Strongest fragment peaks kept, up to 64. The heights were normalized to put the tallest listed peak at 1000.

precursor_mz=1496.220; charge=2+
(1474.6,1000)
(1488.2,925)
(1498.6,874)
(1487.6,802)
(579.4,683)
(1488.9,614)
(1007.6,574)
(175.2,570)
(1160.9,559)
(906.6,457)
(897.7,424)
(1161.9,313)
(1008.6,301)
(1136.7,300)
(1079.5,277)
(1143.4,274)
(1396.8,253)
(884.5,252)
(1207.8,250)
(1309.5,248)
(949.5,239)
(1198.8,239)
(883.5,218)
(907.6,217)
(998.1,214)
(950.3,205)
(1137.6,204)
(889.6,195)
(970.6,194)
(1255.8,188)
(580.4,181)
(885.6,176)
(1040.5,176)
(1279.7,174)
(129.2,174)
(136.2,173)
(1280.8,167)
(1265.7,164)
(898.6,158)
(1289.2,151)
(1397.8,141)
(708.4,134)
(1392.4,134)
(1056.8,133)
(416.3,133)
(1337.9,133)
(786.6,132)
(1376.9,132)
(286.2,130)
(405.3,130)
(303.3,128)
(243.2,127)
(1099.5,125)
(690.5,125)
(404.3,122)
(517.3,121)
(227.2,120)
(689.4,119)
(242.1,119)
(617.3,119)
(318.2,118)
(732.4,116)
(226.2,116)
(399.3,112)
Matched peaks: {"175.2": "y1", "303.3": "y2", "416.3": "y3", "708.4": "y5", "906.6": "y7", "1007.6": "y8", "1136.7": "y9", "1265.7": "y10", "1396.8": "y11", "897.7": "y14^2+", "1143.4": "y18^2+", "1337.9": "y21^2+", "318.2": "b3", "286.2": "y2-NH3", "399.3": "y3-NH3", "889.6": "y7-NH3", "689.4": "b6-H2O", "970.6": "a8", "579.4": "y4 or b5", "690.5": "b6-NH3 or y5-H2O", "1487.6": "prec-H2O^2+", "1488.2": "prec-NH3^2+", "136.2": "immonium Y", "907.6": "y7 isotope", "1008.6": "y8 isotope", "1137.6": "y9 isotope", "1397.8": "y11 isotope"}
Candidate: IGFFNQQYAEQLRMEETPTEYLQR 99%
Chemical formula: C133H199N35O42S
Intensity explained: 48%
Bond coverage: 12 of 23
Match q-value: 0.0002
Protein's organism: Homo sapiens

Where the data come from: The sample was taken from Homo sapiens. Conditions of this sample: strain: HEK293T; material: cells; extract: GFP-Trap immunoprecipitate, on-bead tryptic digest. Proteolysis: trypsin. The measurements used Orbitrap Fusion as the mass spectrometer and HCD for fragmentation. Fragment masses are of low resolution, good to about 0.5 m/z.